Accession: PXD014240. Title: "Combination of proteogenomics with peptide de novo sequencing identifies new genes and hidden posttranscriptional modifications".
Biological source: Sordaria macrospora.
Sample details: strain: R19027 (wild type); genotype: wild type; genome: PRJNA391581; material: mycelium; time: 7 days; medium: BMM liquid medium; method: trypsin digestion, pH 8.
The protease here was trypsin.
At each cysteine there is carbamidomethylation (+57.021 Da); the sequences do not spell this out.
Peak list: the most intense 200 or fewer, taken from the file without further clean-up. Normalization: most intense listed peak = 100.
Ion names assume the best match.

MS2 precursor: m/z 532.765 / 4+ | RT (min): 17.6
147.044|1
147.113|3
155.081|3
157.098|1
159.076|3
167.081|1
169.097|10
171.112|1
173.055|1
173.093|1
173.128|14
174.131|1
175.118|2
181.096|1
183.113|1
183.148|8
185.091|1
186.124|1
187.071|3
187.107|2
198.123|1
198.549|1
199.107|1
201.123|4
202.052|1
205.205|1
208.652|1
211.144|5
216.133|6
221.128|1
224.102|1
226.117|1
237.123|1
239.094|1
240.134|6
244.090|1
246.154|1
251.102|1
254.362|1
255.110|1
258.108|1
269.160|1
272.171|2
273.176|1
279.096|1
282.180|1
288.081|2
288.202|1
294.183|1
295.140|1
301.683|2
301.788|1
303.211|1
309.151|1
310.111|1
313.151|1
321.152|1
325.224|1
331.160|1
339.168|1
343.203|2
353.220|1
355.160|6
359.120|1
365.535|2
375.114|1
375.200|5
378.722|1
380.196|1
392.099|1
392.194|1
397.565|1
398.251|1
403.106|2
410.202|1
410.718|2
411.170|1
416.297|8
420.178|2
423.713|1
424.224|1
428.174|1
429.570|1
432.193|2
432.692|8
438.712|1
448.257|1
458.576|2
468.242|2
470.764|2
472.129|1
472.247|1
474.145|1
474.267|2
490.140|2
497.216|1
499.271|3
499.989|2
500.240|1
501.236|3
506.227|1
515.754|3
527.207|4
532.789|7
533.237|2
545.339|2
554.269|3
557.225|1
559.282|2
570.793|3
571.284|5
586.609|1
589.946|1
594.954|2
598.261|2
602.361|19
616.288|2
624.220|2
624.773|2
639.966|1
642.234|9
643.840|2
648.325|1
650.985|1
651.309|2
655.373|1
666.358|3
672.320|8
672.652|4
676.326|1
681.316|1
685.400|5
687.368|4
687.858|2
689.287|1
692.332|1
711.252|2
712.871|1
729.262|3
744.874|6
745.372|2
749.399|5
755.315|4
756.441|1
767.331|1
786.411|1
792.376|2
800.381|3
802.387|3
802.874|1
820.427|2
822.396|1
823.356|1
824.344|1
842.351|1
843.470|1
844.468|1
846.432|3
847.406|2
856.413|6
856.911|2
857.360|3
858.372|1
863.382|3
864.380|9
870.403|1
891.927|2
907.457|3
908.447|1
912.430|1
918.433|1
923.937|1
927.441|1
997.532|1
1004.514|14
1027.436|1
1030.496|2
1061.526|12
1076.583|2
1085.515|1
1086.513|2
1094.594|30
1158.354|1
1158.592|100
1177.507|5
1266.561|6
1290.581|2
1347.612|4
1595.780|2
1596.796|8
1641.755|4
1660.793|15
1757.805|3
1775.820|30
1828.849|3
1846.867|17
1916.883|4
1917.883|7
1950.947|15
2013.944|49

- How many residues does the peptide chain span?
  Peptide length = 21 residues.

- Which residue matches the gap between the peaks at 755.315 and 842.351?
  The separation is 87.036, consistent with serine (S) at residue mass 87.032.

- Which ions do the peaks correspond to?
  147.113 = y1, 155.081 = int(PG), 157.098 = int(PS-CO), 159.076 = int(SA), 167.081 = int(PS-H2O), 169.097 = int(PA), 173.055 = int(DG), 183.148 = a2, 185.091 = int(PS), 187.071 = int(AD), 198.123 = int(SK-H2O), 208.652 = y3²⁺, 211.144 = b2, 216.133 = int(SK), 240.134 = int(PAA), 244.090 = int(ADG), 258.108 = int(AAD), 282.180 = b3, 288.081 = int(DGD), 301.683 = y5²⁺, 303.211 = y2, 313.151 = int(GPSA), 325.224 = a4, 331.160 = int(DSK), 343.203 = y6-CH4SO²⁺, 353.220 = b4, 355.160 = int(PAAD), 359.120 = int(ADGD), 375.114 = int(GDDS), 375.200 = y6²⁺, 378.722 = y7-CH4SO²⁺, 403.106 = int(DGDD), 410.202 = int(PGPSA), 410.718 = y7²⁺, 416.297 = y3, 429.570 = y12³⁺, 458.576 = y13³⁺, 468.242 = b5, 527.207 = int(PAADGD), 545.339 = y4, 554.269 = y16³⁺, 570.793 = y11-H2O²⁺, 571.284 = y11-NH3²⁺, 602.361 = y5, 616.288 = y18³⁺, 639.966 = y19³⁺, 643.840 = y12²⁺, 672.320 = y20³⁺, 672.652 = y20³⁺ 13C, 681.316 = b15-H2O²⁺, 685.400 = y6-CH4SO, 687.368 = y13²⁺, 712.871 = y14-CH4SO²⁺, 744.874 = y14²⁺, 745.372 = y14²⁺ 13C, 749.399 = y6, 755.315 = b8, 802.387 = y15²⁺, 820.427 = y7, 822.396 = y16-NH3²⁺, 824.344 = b9-H2O, 842.351 = b9, 843.470 = y8-CH4SO, 844.468 = y8-CH4SO 13C, 891.927 = y18-CH4SO²⁺, 907.457 = y8, 923.937 = y18²⁺, 997.532 = y10-CH4SO, 1004.514 = y9, 1061.526 = y10, 1094.594 = y11-CH4SO, 1158.592 = y11, 1290.581 = b14-H2O, 1596.796 = y16-CH4SO, 1660.793 = y16, 1757.805 = y17-H2O, 1775.820 = y17, 1828.849 = y18-H2O, 1846.867 = y18, 1917.883 = y19, 1950.947 = y20-CH4SO

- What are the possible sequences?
  LPAADGDDSKPGPSAM[Oxidation]GELRK 0.99